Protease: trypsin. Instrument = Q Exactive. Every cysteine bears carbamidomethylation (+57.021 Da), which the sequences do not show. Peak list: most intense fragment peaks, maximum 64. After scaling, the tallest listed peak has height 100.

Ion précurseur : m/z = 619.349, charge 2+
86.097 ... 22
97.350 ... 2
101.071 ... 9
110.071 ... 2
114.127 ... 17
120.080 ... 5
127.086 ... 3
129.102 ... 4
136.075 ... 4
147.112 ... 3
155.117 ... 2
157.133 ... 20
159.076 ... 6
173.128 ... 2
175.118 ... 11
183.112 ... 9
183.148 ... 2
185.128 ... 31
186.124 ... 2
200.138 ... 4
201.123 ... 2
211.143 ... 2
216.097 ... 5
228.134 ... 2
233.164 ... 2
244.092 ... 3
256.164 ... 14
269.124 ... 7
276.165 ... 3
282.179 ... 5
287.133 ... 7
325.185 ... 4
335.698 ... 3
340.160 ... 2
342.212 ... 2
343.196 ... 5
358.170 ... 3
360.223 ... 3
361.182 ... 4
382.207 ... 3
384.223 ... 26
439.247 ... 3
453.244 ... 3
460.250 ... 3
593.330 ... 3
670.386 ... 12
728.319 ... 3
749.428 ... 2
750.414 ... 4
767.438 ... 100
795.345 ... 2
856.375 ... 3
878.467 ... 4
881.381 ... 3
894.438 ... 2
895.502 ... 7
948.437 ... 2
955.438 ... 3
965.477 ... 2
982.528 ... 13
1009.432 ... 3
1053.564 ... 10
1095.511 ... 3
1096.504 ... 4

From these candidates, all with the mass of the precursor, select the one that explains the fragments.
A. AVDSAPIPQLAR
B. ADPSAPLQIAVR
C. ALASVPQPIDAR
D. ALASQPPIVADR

Option D: ALASQPPIVADR.

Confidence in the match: secure
Fragment annotation:
- 86.097: imm. L/I
- 101.071: imm. Q
- 157.133: a_2
- 159.076: int AS
- 175.118: y_1
- 183.148: int PI-CO
- 185.128: b_2
- 211.143: int PI
- 216.097: int SQ
- 256.164: b_3
- 269.124: int ASQ-H2O
- 287.133: int ASQ
- 325.185: b_4-H2O
- 335.698: y_6++
- 343.196: b_4
- 361.182: y_3
- 384.223: y_7++
- 439.247: y_8-H2O++
- 453.244: b_5-H2O
- 460.250: y_4
- 593.330: int PPIVAD
- 670.386: y_6
- 749.428: y_7-H2O
- 750.414: y_7-NH3
- 767.438: y_7
- 878.467: y_8-NH3
- 895.502: y_8
- 982.528: y_9
- 1053.564: y_10